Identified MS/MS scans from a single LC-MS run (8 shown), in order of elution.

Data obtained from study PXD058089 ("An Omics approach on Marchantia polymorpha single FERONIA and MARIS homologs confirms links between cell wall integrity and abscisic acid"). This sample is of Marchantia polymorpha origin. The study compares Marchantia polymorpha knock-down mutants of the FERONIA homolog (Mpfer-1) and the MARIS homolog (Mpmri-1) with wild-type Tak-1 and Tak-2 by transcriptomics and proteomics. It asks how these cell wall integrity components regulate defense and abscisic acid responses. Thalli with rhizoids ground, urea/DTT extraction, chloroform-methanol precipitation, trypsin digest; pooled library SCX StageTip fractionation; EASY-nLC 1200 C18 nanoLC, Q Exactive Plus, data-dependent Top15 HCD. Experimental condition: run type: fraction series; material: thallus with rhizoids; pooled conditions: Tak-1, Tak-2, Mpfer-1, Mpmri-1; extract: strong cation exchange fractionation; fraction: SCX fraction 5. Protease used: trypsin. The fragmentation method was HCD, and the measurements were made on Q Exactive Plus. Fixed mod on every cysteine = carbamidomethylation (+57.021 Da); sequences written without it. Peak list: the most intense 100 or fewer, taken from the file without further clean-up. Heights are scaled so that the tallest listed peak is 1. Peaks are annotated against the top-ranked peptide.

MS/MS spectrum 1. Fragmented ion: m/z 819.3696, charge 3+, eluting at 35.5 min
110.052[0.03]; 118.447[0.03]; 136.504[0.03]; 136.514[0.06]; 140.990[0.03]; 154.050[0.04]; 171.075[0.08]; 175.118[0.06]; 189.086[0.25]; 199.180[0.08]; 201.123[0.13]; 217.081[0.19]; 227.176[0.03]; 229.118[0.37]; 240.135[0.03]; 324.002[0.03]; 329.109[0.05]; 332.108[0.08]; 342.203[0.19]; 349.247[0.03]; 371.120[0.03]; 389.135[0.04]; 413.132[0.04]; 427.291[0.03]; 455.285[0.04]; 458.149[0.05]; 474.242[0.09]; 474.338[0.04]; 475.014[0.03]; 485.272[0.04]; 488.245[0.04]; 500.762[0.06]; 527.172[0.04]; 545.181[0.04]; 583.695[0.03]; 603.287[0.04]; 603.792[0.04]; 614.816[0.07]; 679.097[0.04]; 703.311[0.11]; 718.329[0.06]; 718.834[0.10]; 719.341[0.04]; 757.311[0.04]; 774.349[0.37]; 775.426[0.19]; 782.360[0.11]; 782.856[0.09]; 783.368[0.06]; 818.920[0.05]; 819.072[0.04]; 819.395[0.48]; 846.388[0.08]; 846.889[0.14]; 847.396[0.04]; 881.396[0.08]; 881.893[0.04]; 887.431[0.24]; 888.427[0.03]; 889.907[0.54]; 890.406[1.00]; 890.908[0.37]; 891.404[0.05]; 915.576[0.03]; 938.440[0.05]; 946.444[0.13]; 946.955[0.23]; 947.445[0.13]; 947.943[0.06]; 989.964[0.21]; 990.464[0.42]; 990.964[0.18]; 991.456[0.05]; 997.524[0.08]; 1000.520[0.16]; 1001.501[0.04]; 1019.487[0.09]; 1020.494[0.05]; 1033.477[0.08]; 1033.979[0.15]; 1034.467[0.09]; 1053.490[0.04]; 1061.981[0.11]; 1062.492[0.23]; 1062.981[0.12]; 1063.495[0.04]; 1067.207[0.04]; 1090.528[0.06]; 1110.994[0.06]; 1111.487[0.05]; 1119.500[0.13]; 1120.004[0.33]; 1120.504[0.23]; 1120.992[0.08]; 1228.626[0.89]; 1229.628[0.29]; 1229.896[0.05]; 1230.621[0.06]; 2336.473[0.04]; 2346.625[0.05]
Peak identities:
175.118 → y1 +R
488.245 → y8^2
603.287 → y10^2 +TE
718.329 → y12^2 +TE
782.360 → y13^2 +Q
846.388 → y14^2 +Q
889.907 → y15^2 +S
946.444 → y16^2 +I
989.964 → y17^2 +S
1033.477 → y18^2 +S
1061.981 → y19^2 +G
1119.500 → y20^2 +D
217.081 → b2 +SE
332.108 → b3 +D
881.396 → y15-17^2
1110.994 → y20-17^2
371.120 → b4-18
458.149 → b5-18
545.181 → b6-18
189.086 → a2
603.792 → y10^2 13C
718.834 → y12^2 13C
719.341 → y12^2 13C2
782.856 → y13^2 13C
846.889 → y14^2 13C
847.396 → y14^2 13C2
881.893 → y15-17^2 13C
890.406 → y15^2 13C
890.908 → y15^2 13C2
891.404 → y15^2 13C3
990.464 → y17^2 13C
990.964 → y17^2 13C2
991.456 → y17^2 13C3
1033.979 → y18^2 13C
1111.487 → y20-17^2 13C
1120.004 → y20^2 13C
1120.504 → y20^2 13C2
Sequence: SEDGSSISQQTETERPVSNSCR selected as M+2
Confidence: 0.99
Theoretical neutral mass: 2453.0725 Da
Neutral mass: 2455.087 Da (M+2 peak)

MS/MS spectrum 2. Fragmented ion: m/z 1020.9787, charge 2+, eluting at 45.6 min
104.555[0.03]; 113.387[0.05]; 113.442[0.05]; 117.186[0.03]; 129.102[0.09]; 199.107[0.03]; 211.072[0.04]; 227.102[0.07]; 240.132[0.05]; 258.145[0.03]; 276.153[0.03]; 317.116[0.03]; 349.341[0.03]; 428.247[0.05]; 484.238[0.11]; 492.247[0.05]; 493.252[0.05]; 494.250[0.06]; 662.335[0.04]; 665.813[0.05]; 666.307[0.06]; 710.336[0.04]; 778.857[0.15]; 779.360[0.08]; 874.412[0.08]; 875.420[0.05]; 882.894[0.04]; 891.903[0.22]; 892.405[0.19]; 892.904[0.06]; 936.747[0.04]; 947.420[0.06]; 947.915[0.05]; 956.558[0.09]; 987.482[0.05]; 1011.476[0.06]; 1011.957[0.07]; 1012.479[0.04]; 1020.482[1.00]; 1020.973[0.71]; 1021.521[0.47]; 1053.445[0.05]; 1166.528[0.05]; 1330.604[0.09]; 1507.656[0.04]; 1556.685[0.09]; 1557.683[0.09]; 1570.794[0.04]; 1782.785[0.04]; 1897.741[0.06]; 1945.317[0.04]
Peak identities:
276.153 → y2 +EK
662.335 → y5 +EEK
874.412 → y7 +PD
987.482 → y8 +I
494.250 → y8^2
1330.604 → y11 +PMD
665.813 → y11^2
1556.685 → y13 +PE
778.857 → y13^2
1782.785 → y15 +PE
891.903 → y15^2
258.145 → b2 +KE
484.238 → b4 +PE
710.336 → b6 +PE
1053.445 → b9 +PMD
1166.528 → b10 +I
1507.656 → b13 +PDE
882.894 → b15^2 +EK
947.420 → b16^2 +E
129.102 → y1-18
240.132 → b2-18
1011.476 → prec-18^2
1011.957 → prec-17^2
199.107 → int. EP-28
227.102 → int. EP
779.360 → y13^2 13C
875.420 → y7 13C
892.405 → y15^2 13C
892.904 → y15^2 13C2
947.915 → b16^2 13C
1557.683 → y13 13C
Sequence: KEPEPEPMDIPDEEKEK selected as M+1
Confidence: 0.99
Theoretical neutral mass: 2038.9405 Da
Neutral mass: 2039.943 Da (M+1 peak)

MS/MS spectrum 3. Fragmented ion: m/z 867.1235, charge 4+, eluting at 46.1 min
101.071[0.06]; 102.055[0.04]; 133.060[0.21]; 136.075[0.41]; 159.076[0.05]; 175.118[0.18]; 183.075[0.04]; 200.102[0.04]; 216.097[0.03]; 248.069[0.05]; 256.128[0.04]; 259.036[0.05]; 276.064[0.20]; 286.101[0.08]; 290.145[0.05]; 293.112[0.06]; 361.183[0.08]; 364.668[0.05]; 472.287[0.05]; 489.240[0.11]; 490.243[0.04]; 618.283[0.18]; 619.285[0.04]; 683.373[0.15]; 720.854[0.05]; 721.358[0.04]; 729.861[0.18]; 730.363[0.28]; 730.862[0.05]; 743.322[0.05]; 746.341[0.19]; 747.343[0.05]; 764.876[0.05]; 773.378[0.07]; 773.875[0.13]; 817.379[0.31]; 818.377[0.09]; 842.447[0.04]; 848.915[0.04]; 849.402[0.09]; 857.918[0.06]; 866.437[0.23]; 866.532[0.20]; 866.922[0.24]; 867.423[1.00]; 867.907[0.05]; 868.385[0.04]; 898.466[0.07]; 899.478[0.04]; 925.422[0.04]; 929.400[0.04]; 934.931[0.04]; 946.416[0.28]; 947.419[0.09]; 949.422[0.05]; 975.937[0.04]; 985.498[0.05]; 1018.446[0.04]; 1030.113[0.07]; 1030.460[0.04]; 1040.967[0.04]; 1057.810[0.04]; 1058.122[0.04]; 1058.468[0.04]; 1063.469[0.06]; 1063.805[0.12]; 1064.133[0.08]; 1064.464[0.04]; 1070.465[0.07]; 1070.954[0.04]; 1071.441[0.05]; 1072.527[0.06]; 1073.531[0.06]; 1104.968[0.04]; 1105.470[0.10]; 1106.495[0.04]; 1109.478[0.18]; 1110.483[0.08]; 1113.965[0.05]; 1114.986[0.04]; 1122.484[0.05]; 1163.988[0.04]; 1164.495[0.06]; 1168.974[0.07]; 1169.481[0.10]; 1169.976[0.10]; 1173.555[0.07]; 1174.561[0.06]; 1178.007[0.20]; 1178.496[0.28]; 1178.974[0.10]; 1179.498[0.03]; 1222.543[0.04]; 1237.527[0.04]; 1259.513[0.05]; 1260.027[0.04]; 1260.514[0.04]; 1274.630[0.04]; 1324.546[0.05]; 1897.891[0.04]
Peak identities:
175.118 → y1 +R
290.145 → y2 +D
361.183 → y3 +A
489.240 → y4 +Q
618.283 → y5 +E
746.341 → y6 +Q
817.379 → y7 +A
946.416 → y8 +E
1109.478 → y9 +Y
1237.527 → y10 +Q
1063.469 → y29^3
276.064 → b2 +DC
1070.465 → b20^2
1113.965 → b21^2 +S
1178.007 → b22^2 +Q
1259.513 → b23^2 +Y
364.668 → y6-18^2
929.400 → y8-17
1104.968 → b21-18^2
1105.470 → b21-17^2
1168.974 → b22-18^2
248.069 → a2
159.076 → int. GT
200.102 → int. AQ
216.097 → int. TN
293.112 → int. YE
101.071 → Imm-Q
102.055 → Imm-E
136.075 → Imm-Y
490.243 → y4 13C
619.285 → y5 13C
747.343 → y6 13C
818.377 → y7 13C
947.419 → y8 13C
1063.805 → y29^3 13C
1064.133 → y29^3 13C2
1064.464 → y29^3 13C3
1110.483 → y9 13C
1169.481 → b22-18^2 13C
1169.976 → b22-18^2 13C2
Sequence: DCTNEALAENHAARPSGTEDSQYEAQEQADR selected as M+2
Confidence: 0.85
Other contenders: DCTNEALAENHAARPSGTEDSQ(+0.98)YEAQEQADR selected as M+1 [0.05]
Theoretical neutral mass: 3462.4614 Da
Neutral mass: 3464.465 Da (M+2 peak)

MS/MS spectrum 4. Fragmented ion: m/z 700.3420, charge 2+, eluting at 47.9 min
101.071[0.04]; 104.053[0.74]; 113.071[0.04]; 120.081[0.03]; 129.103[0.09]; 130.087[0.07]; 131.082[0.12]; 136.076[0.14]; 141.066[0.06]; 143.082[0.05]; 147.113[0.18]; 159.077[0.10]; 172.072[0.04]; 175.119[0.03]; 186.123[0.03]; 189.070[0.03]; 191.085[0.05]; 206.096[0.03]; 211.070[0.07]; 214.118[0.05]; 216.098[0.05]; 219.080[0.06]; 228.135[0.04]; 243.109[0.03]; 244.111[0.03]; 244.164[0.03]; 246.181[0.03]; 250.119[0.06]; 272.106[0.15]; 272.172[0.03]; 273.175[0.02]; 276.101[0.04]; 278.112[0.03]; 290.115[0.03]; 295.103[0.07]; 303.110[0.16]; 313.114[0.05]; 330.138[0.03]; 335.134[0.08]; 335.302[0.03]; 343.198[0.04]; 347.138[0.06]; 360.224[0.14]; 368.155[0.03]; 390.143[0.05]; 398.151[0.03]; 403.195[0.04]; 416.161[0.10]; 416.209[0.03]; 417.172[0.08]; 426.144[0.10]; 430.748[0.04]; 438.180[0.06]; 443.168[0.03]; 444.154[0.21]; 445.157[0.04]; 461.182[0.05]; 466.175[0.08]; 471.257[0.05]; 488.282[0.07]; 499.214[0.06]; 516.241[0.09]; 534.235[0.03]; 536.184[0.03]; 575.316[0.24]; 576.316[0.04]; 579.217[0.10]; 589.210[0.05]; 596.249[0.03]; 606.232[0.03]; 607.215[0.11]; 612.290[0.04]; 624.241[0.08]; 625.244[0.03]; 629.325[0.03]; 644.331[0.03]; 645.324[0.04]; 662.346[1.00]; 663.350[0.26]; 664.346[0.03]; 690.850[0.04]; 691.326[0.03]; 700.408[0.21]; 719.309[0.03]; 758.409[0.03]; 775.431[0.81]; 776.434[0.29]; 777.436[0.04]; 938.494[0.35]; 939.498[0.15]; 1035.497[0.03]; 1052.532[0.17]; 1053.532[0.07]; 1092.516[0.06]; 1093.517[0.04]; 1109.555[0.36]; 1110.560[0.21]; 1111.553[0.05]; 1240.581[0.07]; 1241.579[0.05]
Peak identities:
147.113 → y1 +K
246.181 → y2 +V
360.224 → y3 +N
488.282 → y4 +Q
575.316 → y5 +S
662.346 → y6 +S
775.431 → y7 +I
938.494 → y8 +Y
1052.532 → y9 +N
1109.555 → y10 +G
159.077 → b2 +AS
290.115 → b3 +M
347.138 → b4 +G
461.182 → b5 +N
624.241 → b6 +Y
129.103 → y1-18
130.087 → y1-17
343.198 → y3-17
471.257 → y4-17
644.331 → y6-18
645.324 → y6-17
758.409 → y7-17
612.290 → y11-17^2
141.066 → b2-18
272.106 → b3-18
443.168 → b5-18
444.154 → b5-17
606.232 → b6-18
607.215 → b6-17
719.309 → b7-18
131.082 → a2
596.249 → a6
691.326 → prec-17^2
172.072 → int. GN
186.123 → int. NV-28
189.070 → int. MG
191.085 → int. SM-28
214.118 → int. NV
216.098 → int. SQ
219.080 → int. SM
243.109 → int. QN
250.119 → int. NY-28
276.101 → int. SMG
278.112 → int. NY
303.110 → int. MGN
330.138 → int. SQN
335.134 → int. GNY
390.143 → int. SMGN
417.172 → int. SSQN
466.175 → int. MGNY
101.071 → Imm-Q
104.053 → Imm-M
136.076 → Imm-Y
445.157 → b5-17 13C
576.316 → y5 13C
625.244 → b6 13C
663.350 → y6 13C
776.434 → y7 13C
777.436 → y7 13C2
939.498 → y8 13C
1053.532 → y9 13C
1110.560 → y10 13C
Sequence: ASMGNYISSQNVK selected as M+1
Confidence: 0.99
Theoretical neutral mass: 1397.6609 Da
Neutral mass: 1398.669 Da (M+1 peak)

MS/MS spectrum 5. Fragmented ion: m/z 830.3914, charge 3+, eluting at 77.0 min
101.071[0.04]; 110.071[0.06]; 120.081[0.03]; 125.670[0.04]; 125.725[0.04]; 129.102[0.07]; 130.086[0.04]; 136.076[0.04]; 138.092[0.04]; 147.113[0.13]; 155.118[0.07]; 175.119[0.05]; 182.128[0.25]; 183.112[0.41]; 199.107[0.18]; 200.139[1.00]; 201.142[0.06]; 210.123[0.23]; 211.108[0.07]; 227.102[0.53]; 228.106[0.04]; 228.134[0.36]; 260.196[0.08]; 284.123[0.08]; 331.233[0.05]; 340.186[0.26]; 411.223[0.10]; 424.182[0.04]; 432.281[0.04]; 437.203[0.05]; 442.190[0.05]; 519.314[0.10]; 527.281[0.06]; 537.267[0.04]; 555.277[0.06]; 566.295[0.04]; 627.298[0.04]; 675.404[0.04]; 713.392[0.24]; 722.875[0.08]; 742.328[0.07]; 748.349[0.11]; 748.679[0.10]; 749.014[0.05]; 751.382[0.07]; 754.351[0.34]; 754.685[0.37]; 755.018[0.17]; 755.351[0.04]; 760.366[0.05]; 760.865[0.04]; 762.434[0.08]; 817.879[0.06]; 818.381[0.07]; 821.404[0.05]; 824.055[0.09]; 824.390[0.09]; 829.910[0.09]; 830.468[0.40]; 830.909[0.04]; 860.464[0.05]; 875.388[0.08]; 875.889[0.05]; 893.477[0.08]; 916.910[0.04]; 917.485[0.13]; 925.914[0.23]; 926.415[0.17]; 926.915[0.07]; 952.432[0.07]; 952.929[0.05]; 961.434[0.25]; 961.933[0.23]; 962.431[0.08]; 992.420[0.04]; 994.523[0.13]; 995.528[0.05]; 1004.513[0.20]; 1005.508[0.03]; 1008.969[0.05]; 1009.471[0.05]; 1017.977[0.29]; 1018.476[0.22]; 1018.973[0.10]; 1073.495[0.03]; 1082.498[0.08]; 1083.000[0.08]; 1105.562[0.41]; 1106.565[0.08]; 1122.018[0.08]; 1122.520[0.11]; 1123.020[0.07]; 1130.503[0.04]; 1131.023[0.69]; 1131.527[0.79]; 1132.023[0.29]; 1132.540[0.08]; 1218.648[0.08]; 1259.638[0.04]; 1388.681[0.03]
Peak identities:
147.113 → y1 +K
260.196 → y2 +I
331.233 → y3 +A
432.281 → y4 +T
519.314 → y5 +S
675.404 → y7 +GV
762.434 → y8 +S
893.477 → y9 +M
994.523 → y10 +T
566.295 → y11^2 +H
1259.638 → y12 +Q
1388.681 → y13 +E
760.366 → y14^2 +M
817.879 → y15^2 +D
875.388 → y16^2 +D
925.914 → y17^2 +T
961.434 → y18^2 +A
1017.977 → y19^2 +L
1082.498 → y20^2 +E
1131.023 → y21^2 +P
754.351 → y21^3
228.134 → b2 +QV
129.102 → y1-18
130.086 → y1-17
916.910 → y17-18^2
1008.969 → y19-18^2
1073.495 → y20-18^2
1122.018 → y21-18^2
210.123 → b2-18
211.108 → b2-17
437.203 → b4-17
952.432 → b9-17
101.071 → a1
200.139 → a2
824.055 → prec-18^3
199.107 → int. PE-28
227.102 → int. PE
340.186 → int. PEL
411.223 → int. PELA
627.298 → int. PELATD
110.071 → Imm-H
201.142 → a2 13C
228.106 → int. PE 13C
754.685 → y21^3 13C
755.018 → y21^3 13C2
755.351 → y21^3 13C3
760.865 → y14^2 13C
818.381 → y15^2 13C
824.390 → prec-18^3 13C
875.889 → y16^2 13C
926.415 → y17^2 13C
926.915 → y17^2 13C2
961.933 → y18^2 13C
962.431 → y18^2 13C2
995.528 → y10 13C
1009.471 → y19-18^2 13C
1018.476 → y19^2 13C
1018.973 → y19^2 13C2
1083.000 → y20^2 13C
1122.520 → y21-18^2 13C
1123.020 → y21-18^2 13C2
1131.527 → y21^2 13C
1132.023 → y21^2 13C2
Sequence: QVPELATDDMEQHTMSGVSTAIK selected as M+1
Confidence: 0.85
Theoretical neutral mass: 2487.1621 Da
Neutral mass: 2488.152 Da (M+1 peak)

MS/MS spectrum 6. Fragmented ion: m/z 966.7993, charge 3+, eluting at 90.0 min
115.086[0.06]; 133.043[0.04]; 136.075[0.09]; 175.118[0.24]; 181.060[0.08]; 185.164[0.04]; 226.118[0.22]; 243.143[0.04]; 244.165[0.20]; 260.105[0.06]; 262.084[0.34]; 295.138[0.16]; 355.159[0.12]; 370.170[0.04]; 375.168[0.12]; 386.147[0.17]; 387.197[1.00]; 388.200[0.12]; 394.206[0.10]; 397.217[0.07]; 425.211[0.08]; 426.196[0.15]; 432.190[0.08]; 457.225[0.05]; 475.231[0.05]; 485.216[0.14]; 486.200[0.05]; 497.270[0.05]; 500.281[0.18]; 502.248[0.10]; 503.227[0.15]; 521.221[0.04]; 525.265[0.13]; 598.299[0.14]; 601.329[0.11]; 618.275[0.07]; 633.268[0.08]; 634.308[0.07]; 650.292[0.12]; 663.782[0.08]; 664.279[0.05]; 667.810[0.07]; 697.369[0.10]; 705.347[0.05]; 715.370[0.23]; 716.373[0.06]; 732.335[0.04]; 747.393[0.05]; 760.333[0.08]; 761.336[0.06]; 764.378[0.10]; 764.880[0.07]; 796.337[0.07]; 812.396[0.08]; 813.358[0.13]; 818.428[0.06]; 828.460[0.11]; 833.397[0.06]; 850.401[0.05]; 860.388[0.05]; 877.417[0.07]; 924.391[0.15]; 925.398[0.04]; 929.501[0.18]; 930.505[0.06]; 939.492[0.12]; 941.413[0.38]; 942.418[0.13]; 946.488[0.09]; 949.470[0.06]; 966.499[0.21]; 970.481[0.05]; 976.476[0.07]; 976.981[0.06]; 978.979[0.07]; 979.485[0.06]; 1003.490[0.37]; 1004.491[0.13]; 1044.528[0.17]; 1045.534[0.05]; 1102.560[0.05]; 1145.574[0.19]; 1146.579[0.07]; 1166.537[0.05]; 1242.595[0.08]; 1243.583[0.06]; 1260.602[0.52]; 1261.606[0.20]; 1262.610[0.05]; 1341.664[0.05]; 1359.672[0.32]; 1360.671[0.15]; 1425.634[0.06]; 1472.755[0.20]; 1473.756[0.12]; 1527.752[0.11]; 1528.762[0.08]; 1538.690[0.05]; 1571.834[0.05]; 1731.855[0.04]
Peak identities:
175.118 → y1 +R
387.197 → y3 +PD
500.281 → y4 +L
601.329 → y5 +T
715.370 → y6 +N
828.460 → y7 +L
929.501 → y8 +T
1044.528 → y9 +D
1145.574 → y10 +T
1260.602 → y11 +D
1359.672 → y12 +V
1472.755 → y13 +L
1571.834 → y14 +V
1731.855 → y15 +C
978.979 → y17^2 +PQ
262.084 → b2 +NM(+15.99)
375.168 → b3 +I
432.190 → b4 +G
503.227 → b5 +A
650.292 → b6 +F
813.358 → b7 +Y
941.413 → b8 +Q
1425.634 → b12
370.170 → y3-17
1242.595 → y11-18
1341.664 → y12-18
485.216 → b5-18
486.200 → b5-17
633.268 → b6-17
796.337 → b7-17
877.417 → b8-64
924.391 → b8-17
475.231 → a5
226.118 → int. QP
260.105 → int. CV
386.147 → int. PQC
598.299 → int. PQCVL
697.369 → int. PQCVLV
133.043 → Imm-C(cam)
136.075 → Imm-Y
388.200 → y3 13C
716.373 → y6 13C
925.398 → b8-17 13C
930.505 → y8 13C
942.418 → b8 13C
979.485 → y17^2 13C
1045.534 → y9 13C
1146.579 → y10 13C
1261.606 → y11 13C
1262.610 → y11 13C2
1360.671 → y12 13C
1473.756 → y13 13C
Sequence: NM(+15.99)IGAFYQPQCVLVDTDTLNTLPDR selected as M+1
Confidence: 0.99
Theoretical neutral mass: 2896.3735 Da
Neutral mass: 2897.376 Da (M+1 peak)

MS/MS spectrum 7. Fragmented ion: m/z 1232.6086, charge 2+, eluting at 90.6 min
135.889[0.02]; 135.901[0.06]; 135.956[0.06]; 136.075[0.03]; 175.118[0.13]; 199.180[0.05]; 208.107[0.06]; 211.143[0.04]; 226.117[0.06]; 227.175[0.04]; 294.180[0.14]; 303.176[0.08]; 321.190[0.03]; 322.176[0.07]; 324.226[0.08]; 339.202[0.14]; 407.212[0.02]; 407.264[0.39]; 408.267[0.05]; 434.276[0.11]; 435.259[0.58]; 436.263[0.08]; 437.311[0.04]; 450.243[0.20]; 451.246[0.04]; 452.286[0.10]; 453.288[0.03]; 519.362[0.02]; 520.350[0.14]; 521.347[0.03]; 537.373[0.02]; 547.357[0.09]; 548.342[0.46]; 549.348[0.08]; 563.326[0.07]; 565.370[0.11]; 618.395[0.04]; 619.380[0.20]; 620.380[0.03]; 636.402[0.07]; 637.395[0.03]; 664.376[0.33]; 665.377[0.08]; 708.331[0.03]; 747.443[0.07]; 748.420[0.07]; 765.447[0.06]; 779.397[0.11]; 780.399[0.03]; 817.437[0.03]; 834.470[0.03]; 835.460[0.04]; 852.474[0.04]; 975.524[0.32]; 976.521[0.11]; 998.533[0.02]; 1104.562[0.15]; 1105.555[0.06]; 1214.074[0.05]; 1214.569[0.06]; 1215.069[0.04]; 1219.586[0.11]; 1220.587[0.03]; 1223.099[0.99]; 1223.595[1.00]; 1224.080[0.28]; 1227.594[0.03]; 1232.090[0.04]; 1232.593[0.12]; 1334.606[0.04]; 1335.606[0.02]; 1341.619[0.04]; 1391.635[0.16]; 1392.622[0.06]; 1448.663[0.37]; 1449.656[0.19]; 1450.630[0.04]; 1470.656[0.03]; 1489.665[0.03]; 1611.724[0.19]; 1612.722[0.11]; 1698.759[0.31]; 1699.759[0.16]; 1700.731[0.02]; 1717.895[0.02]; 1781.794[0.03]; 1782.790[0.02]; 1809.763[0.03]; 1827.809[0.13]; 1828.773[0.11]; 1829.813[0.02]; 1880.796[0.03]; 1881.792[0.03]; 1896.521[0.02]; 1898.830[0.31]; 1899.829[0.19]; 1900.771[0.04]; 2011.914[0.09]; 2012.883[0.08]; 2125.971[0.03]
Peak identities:
175.118 → y1 +R
303.176 → y2 +Q
450.243 → y3 +F
563.326 → y4 +I
664.376 → y5 +T
779.397 → y6 +D
975.524 → y8 +PV
1104.562 → y9 +E
1219.586 → y10 +D
1334.606 → y11 +D
1391.635 → y12 +G
1448.663 → y13 +G
1611.724 → y14 +Y
1698.759 → y15 +S
1827.809 → y16 +E
1898.830 → y17 +A
2011.914 → y18 +I
226.117 → b2 +QP
339.202 → b3 +L
452.286 → b4 +L
565.370 → b5 +I
636.402 → b6 +A
765.447 → b7 +E
852.474 → b8 +S
1809.763 → y16-18
1880.796 → y17-18
208.107 → b2-18
321.190 → b3-18
322.176 → b3-17
434.276 → b4-18
435.259 → b4-17
547.357 → b5-18
548.342 → b5-17
618.395 → b6-18
619.380 → b6-17
747.443 → b7-18
748.420 → b7-17
834.470 → b8-18
835.460 → b8-17
1227.594 → b12-17
1341.619 → b13-18
1470.656 → b14-18
1781.794 → b17-18
537.373 → a5
1223.099 → prec-18^2
199.180 → int. LL-28
211.143 → int. PL
227.175 → int. LL
324.226 → int. PLL
437.311 → int. PLLI
136.075 → Imm-Y
436.263 → b4-17 13C
451.246 → y3 13C
453.288 → b4 13C
549.348 → b5-17 13C
620.380 → b6-17 13C
665.377 → y5 13C
780.399 → y6 13C
976.521 → y8 13C
1220.587 → y10 13C
1223.595 → prec-18^2 13C
1335.606 → y11 13C
1449.656 → y13 13C
1612.722 → y14 13C
1699.759 → y15 13C
1782.790 → b17-18 13C
1881.792 → y17-18 13C
1899.829 → y17 13C
Sequence: QPLLIAESYGGDDEPVDTIFQR selected as M+1
Confidence: 0.99
Theoretical neutral mass: 2462.1965 Da
Neutral mass: 2463.203 Da (M+1 peak)

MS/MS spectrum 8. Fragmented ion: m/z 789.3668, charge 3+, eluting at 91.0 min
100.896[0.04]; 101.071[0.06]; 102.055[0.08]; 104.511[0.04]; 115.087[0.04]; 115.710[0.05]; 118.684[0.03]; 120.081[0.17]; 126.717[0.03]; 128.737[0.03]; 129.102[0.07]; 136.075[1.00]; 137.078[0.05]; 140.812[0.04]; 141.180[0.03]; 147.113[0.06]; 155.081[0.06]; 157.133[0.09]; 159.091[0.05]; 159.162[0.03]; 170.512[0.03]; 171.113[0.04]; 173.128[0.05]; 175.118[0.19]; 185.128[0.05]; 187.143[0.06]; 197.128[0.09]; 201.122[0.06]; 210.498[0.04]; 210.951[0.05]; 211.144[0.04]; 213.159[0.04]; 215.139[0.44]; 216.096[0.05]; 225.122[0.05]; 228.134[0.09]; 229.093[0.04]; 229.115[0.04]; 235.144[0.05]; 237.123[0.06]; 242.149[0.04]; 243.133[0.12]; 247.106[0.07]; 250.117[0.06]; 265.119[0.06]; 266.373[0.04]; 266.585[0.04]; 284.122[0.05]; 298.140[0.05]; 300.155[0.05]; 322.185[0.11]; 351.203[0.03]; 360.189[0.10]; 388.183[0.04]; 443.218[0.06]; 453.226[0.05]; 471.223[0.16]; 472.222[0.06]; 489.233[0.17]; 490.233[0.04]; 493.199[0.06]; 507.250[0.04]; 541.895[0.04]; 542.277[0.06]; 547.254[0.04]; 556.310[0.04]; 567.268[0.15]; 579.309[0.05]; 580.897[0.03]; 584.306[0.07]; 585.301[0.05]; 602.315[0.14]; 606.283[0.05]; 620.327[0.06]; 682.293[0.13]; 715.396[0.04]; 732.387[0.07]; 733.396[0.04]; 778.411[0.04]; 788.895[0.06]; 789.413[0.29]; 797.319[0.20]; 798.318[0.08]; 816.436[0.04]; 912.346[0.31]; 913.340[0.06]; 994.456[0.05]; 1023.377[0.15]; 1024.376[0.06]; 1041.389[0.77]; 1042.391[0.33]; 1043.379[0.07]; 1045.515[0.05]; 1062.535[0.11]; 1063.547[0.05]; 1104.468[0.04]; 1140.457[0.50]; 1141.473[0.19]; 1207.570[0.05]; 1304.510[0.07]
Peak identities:
175.118 → y1 +R
322.185 → y2 +F
453.226 → y3 +M
567.268 → y4 +N
682.293 → y5 +D
797.319 → y6 +D
912.346 → y7 +D
1041.389 → y8 +E
1140.457 → y9 +V
243.133 → b2 +EI
620.327 → b5 +YTL
1062.535 → b9
1023.377 → y8-18
225.122 → b2-18
388.183 → b3-18
489.233 → b4-18
602.315 → b5-18
715.396 → b6-18
1045.515 → b9-17
102.055 → a1
215.139 → a2
201.122 → int. VE-28
216.096 → int. TN
229.093 → int. NN
229.115 → int. VE
237.123 → int. YT-28
247.106 → int. YT-18
265.119 → int. YT
493.199 → int. TNNY
120.081 → Imm-F
136.075 → Imm-Y
137.078 → Imm-Y 13C
490.233 → b4-18 13C
798.318 → y6 13C
1024.376 → y8-18 13C
1042.391 → y8 13C
1063.547 → b9 13C
Sequence: EIYTLLTNNYVEDDDNMFR selected as M+1
Confidence: 0.90
Theoretical neutral mass: 2364.0580 Da
Neutral mass: 2365.079 Da (M+1 peak)